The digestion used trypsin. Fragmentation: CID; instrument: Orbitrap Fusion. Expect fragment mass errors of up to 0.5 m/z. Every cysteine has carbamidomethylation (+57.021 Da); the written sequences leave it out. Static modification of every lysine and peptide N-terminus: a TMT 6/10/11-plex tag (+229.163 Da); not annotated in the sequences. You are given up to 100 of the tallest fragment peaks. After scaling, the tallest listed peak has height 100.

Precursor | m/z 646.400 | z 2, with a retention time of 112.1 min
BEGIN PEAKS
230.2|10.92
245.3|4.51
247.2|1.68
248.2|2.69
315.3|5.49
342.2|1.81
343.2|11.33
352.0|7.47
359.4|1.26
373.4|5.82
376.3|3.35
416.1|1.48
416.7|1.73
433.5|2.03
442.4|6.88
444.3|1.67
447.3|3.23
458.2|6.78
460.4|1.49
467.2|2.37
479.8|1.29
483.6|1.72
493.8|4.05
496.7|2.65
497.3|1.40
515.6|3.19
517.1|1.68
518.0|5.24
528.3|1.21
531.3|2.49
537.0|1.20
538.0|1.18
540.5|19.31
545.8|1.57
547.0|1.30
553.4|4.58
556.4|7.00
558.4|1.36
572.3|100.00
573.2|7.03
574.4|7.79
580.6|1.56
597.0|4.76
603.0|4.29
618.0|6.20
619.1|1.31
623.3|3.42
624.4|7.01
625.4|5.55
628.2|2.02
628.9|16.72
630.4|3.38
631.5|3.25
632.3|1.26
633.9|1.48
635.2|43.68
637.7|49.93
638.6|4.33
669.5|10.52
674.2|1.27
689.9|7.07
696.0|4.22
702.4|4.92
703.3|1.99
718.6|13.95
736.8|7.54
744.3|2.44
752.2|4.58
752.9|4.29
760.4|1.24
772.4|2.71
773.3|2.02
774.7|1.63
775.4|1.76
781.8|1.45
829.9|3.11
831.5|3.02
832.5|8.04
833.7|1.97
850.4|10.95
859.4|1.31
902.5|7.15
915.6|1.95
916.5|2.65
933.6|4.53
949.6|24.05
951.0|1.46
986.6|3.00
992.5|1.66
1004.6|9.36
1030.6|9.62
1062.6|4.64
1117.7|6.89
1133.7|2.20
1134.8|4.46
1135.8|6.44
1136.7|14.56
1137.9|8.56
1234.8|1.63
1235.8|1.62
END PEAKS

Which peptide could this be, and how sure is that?
1) IVNLYTAIR: 99%

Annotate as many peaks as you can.
a_1 (315.3), b_1 (343.2), b_3 (556.4), y_5 (623.3), p-H2O^2 (637.7), b_4 (669.5), b_5 (832.5), y_7 (850.4), b_6-NH3 (916.5), b_6 (933.6), y_8 (949.6), b_7-H2O (986.6), b_7 (1004.6), b_8 (1117.7)

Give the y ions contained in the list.
y5, y7 and y8.

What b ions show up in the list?
b1, b3, b4, b5, b6, b7 and b8.

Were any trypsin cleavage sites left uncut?
No.

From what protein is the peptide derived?
DNA replication licensing factor MCM2 (PAPYR_1114, A0ABQ8UVI4), residues 1630 to 1638.